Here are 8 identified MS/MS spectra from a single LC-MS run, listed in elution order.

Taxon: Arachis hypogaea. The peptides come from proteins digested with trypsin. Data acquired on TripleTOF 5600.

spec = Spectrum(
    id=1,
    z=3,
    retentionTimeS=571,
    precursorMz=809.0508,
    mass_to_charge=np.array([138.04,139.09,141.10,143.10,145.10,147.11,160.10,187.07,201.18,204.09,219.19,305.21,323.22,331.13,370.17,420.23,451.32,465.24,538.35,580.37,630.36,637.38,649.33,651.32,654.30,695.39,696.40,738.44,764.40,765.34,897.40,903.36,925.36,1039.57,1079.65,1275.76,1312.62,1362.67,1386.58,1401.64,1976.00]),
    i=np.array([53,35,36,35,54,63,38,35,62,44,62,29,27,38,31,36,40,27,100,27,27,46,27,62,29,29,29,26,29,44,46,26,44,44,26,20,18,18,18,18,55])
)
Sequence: [iTRAQ8plex]-C[Carbamidomethyl]GENC[Carbamidomethyl]SC[Carbamidomethyl]TIDGETVSK[iTRAQ8plex]
Probability correct: 0.90
Next best: none
Assigned peaks: 451.32 y1, 465.24 b1, 538.35 y2, 651.32 b3, 654.30 y15(3+), 765.34 b4, 925.36 b5, 1039.57 y7, 1386.58 b9

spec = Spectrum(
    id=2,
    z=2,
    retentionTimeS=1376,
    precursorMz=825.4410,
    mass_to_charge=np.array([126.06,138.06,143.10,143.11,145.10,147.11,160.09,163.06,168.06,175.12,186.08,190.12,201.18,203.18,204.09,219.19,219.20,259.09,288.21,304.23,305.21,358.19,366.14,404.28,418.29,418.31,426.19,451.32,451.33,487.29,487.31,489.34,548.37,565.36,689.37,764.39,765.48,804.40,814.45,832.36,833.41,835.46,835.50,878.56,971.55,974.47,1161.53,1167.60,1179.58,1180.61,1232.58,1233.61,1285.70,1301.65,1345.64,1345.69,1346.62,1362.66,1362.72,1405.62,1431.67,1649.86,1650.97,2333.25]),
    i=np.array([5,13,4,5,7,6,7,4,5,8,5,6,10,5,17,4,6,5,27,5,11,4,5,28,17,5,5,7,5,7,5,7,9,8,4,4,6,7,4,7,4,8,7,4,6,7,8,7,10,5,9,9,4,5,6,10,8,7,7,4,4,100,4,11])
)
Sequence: [iTRAQ8plex]-LASLEGENEDLR
Probability correct: 0.90
Next best: none
Assigned peaks: 175.12 y1, 288.21 y2, 305.21 intact tag, 418.29 b1, 489.34 b2, 548.37 a3, 1161.53 y10, 1232.58 y11, 1345.64 b10-NH3, 1362.66 b10, 1649.86 p

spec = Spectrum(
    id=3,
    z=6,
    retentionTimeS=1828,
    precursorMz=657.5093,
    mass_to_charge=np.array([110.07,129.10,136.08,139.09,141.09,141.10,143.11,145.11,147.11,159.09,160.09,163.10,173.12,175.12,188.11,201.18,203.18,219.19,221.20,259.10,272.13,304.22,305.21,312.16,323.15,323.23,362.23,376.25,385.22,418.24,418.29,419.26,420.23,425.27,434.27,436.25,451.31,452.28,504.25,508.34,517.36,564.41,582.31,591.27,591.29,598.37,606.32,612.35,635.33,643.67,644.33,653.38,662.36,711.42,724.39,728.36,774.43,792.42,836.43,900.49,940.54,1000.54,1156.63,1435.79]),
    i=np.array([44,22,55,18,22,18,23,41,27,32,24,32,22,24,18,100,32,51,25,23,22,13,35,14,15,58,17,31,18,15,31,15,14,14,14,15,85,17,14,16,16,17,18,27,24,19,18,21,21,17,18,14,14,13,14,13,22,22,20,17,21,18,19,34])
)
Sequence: [iTRAQ8plex]-LEDEK[iTRAQ8plex]PDHIENVLQSSLIDRPAGAISSQNR
Probability correct: 0.90
Next best: none
Assigned peaks: 110.07 immonium H, 175.12 y1, 272.13 y2-NH3, 305.21 intact tag, 385.22 internal IDR, 418.29 b1, 504.25 y4, 591.29 y5, 612.35 b5(2+), 643.67 b11(3+), 662.36 b3, 774.43 internal DEK[iTRAQ8plex]P, 836.43 y16(2+), 900.49 y17(2+), 1000.54 y10, 1156.63 y11, 1435.79 b7

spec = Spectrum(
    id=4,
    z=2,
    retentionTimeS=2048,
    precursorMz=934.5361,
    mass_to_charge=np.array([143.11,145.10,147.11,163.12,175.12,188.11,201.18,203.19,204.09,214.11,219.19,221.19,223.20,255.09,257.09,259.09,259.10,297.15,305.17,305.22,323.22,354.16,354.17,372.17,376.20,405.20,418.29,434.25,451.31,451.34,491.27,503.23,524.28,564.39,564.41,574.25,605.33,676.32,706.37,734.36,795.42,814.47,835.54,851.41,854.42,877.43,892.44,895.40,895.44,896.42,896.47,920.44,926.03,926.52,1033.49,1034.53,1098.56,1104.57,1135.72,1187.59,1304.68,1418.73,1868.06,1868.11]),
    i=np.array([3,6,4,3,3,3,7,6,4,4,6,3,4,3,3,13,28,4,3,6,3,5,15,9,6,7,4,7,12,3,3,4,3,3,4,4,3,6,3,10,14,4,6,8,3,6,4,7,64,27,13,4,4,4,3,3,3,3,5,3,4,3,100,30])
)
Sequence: [iTRAQ8plex]-EGNEWIATVLK[iTRAQ8plex]
Probability correct: 0.90
Next best: none
Assigned peaks: 305.22 intact tag, 434.25 b1, 451.31 y1, 491.27 b2, 564.41 y2, 605.33 b3, 706.37 a4, 734.36 b4, 892.44 a5, 920.44 b5, 926.03 p-NH3(2+), 1104.57 b7, 1187.59 b8-H2O, 1304.68 b9, 1868.06 p

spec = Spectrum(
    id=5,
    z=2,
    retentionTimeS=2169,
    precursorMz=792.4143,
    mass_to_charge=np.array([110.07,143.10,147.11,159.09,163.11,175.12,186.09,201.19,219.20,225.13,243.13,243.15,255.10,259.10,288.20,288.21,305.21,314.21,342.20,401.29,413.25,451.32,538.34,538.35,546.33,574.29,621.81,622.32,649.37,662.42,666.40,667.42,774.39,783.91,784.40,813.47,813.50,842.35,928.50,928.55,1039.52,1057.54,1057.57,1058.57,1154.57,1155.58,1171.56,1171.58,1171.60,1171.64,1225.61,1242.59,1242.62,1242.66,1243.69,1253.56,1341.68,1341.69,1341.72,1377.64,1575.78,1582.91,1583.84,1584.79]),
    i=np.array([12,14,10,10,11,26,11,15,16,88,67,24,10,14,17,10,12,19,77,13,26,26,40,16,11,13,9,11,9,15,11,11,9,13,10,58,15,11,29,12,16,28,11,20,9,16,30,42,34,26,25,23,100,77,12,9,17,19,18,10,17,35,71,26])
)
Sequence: [Acetyl]-SLVANEDFQHILR
Probability correct: 0.99
Next best: none
Assigned peaks: 110.07 immonium H, 175.12 y1, 225.13 b2-H2O, 243.13 b2, 288.20 y2, 314.21 a3, 342.20 b3, 401.29 y3, 538.35 y4, 621.81 y10(2+), 649.37 y5-NH3, 666.40 y5, 783.91 p-NH3(2+), 813.47 y6, 928.50 y7, 1039.52 y8-H2O, 1057.54 y8, 1154.57 y9-NH3, 1171.58 y9, 1225.61 y10-NH3, 1242.62 y10, 1341.69 y11

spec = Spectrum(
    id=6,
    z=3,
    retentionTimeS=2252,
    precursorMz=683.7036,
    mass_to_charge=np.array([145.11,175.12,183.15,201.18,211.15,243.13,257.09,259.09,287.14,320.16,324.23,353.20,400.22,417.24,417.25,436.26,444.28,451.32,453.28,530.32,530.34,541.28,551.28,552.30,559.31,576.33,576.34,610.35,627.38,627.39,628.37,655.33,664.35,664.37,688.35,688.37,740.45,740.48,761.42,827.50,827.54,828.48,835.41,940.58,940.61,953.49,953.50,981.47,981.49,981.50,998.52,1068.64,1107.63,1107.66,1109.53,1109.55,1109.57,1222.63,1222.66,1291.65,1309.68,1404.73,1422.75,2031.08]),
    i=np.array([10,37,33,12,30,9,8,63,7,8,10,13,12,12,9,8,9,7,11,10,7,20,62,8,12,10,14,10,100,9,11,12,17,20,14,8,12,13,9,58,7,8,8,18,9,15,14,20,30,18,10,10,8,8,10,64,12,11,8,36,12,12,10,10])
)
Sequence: [iTRAQ8plex]-RDEFEQLSLPILER
Probability correct: 0.99
Next best: none
Assigned peaks: 175.12 y1, 243.13 internal LE, 287.14 y2-NH3, 324.23 internal LPI, 353.20 b3(2+), 400.22 y3-NH3, 530.32 y4, 559.31 b2-NH3, 576.34 b2, 610.35 y5-NH3, 627.38 y5, 655.33 b8(2+), 664.37 y11-NH3(2+), 688.35 b3-NH3, 740.45 y6, 827.50 y7, 835.41 b4-NH3, 940.58 y8, 953.50 a5, 981.49 b5, 1068.64 y9, 1109.55 b6, 1222.63 b7, 1291.65 b8-H2O, 1309.68 b8, 1404.73 b9-H2O, 1422.75 b9

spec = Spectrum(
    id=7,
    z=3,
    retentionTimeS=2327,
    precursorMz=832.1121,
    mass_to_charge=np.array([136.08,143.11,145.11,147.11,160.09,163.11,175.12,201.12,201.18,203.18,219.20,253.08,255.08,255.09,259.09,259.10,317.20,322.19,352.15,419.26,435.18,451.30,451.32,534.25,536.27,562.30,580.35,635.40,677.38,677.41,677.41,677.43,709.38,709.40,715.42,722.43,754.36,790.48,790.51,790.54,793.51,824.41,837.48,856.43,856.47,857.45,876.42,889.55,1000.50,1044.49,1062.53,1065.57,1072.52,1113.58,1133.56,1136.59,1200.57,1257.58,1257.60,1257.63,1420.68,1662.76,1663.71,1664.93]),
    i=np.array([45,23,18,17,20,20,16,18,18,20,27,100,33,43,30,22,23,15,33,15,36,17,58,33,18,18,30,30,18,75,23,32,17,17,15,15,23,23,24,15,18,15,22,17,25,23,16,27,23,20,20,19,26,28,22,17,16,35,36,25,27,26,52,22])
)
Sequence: [iTRAQ8plex]-YMNYVSAPQAGAIATFAGTTR
Probability correct: 0.90
Next best: none
Assigned peaks: 136.08 immonium Y, 175.12 y1, 824.41 y8, 876.42 b4, 1062.53 b6, 1065.57 y11, 1133.56 b7, 1136.59 y12

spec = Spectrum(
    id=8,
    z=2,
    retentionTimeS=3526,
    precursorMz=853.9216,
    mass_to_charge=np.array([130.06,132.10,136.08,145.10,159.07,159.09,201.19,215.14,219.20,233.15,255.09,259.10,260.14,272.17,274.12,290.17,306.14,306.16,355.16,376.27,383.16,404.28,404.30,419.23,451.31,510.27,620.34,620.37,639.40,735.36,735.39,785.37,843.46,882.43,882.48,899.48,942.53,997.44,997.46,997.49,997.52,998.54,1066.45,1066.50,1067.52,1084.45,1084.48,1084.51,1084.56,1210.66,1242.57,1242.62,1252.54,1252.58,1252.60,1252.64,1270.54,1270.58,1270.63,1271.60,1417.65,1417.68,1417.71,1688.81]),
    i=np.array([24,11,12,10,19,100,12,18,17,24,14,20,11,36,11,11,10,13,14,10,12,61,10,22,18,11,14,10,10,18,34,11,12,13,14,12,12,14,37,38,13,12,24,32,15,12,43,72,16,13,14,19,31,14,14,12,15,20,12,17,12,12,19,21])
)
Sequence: [iTRAQ8plex]-VTDDFDSWFGTL
Probability correct: 0.99
Next best: none
Assigned peaks: 132.10 y1, 159.09 immonium W, 215.14 y2-H2O, 233.15 y2, 272.17 y3-H2O, 290.17 y3, 404.28 b1, 419.23 y4-H2O, 735.39 b4, 997.49 b6, 1066.50 b7-H2O, 1084.51 b7, 1252.58 b8-H2O, 1270.58 b8, 1417.65 b9